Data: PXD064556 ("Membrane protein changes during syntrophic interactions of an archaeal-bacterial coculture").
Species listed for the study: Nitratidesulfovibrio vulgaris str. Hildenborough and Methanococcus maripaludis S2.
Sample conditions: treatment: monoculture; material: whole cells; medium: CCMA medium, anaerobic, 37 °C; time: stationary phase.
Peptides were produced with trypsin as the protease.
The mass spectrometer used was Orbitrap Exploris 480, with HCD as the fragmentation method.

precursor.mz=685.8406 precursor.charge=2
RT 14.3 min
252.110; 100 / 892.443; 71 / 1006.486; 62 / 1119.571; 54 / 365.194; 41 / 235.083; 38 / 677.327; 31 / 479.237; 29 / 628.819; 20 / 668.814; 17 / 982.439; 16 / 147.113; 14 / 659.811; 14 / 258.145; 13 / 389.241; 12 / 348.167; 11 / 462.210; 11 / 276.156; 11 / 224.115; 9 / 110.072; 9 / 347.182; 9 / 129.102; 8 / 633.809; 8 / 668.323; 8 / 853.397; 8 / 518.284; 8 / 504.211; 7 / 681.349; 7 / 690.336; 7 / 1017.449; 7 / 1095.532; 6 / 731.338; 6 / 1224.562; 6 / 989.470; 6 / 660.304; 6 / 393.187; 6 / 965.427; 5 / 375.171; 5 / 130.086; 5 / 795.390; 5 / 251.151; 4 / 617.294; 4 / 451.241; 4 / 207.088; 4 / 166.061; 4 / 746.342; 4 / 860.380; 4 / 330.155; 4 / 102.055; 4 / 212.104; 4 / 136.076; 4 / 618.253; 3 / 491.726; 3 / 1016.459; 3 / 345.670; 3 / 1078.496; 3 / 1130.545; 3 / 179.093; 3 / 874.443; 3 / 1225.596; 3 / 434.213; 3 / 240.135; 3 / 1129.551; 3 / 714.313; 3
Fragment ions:
- y1, 147.113
- y2, 276.156
- y3, 389.241
- y4, 518.284
- y5, 681.349
- y6, 795.390
- y7, 892.443
- y8, 1006.486
- y9, 1119.571
- y10^2, 628.819
- b2, 252.110
- b3, 365.194
- b4, 479.237
- b6, 690.336
- b6^2, 345.670
- b7, 853.397
- b8, 982.439
- b8^2, 491.726
- b9, 1095.532
- b10, 1224.562
- y1-H2O, 129.102
- y1-NH3, 130.086
- y2-H2O, 258.145
- b2-NH3, 235.083
- b3-H2O, 347.182
- b3-NH3, 348.167
- b4-NH3, 462.210
- b9-NH3, 1078.496
- a2, 224.115
- a4, 451.241
- p-NH3^2, 677.327
- internal-NP, 212.104
- internal-HL, 251.151
- internal-PNYE, 504.211
- internal-PNYEL, 617.294
- internal-PNYELE, 746.342
- immonium E, 102.055
- immonium H, 110.072
- immonium Y, 136.076
Candidate: NHLNPNYELEK (near certain)
Modified residues: none
Chemical formula: C60H91N17O20
Precursor mass error: +2.9 ppm
Bonds covered: 10 of 10
Protein match: Methyl-coenzyme M reductase subunit gamma (mcrG, Q6LWZ6)